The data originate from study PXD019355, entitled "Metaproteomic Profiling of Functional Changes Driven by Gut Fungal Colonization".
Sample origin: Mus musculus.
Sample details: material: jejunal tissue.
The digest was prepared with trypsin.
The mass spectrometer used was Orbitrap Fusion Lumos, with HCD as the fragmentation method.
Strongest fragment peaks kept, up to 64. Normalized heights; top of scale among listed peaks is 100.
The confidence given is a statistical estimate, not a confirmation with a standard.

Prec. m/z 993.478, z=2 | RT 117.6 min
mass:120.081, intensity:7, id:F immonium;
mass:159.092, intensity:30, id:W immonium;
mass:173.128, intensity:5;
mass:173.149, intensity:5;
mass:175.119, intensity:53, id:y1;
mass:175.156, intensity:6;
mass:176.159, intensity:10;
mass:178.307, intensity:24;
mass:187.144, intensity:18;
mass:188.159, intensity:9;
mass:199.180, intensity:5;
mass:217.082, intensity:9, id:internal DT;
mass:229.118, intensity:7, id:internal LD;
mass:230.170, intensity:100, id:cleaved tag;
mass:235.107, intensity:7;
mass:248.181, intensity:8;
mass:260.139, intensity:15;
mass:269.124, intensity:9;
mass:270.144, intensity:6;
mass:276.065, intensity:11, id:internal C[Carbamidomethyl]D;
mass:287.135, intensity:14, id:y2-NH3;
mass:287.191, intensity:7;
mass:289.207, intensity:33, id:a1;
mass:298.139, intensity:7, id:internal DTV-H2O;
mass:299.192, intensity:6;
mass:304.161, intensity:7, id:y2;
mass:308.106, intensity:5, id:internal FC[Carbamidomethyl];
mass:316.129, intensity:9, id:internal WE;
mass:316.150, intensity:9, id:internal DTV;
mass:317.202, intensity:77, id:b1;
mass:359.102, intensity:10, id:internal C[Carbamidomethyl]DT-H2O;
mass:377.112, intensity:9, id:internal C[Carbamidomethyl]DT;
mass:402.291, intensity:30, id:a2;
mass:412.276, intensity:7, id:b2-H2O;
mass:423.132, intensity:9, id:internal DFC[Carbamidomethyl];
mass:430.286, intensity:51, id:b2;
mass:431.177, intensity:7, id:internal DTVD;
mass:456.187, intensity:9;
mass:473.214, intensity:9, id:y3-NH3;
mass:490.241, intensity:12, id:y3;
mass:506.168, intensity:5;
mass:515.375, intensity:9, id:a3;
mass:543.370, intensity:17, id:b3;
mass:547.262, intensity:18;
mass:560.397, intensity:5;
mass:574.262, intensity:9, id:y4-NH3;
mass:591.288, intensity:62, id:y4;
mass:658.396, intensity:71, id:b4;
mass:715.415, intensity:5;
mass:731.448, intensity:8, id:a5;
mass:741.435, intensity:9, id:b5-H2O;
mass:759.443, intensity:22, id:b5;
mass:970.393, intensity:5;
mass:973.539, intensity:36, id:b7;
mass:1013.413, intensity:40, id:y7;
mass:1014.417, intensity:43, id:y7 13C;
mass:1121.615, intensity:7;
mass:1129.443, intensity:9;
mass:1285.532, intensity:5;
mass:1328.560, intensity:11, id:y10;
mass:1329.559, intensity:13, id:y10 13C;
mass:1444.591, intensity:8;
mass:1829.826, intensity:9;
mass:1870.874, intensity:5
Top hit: [TMT6plex]-SLLDTVDFC[Carbamidomethyl]DTWER (prob. 0.99)
Modified residues: a TMT 6/10/11-plex tag on the N-terminus and carbamidomethylation on C9
Chemical formula: C84[13C]4H133N20[15N]O29S
Backbone bonds with an ion: 10 of 13
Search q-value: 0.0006
Neutral mass: 1984.941 Da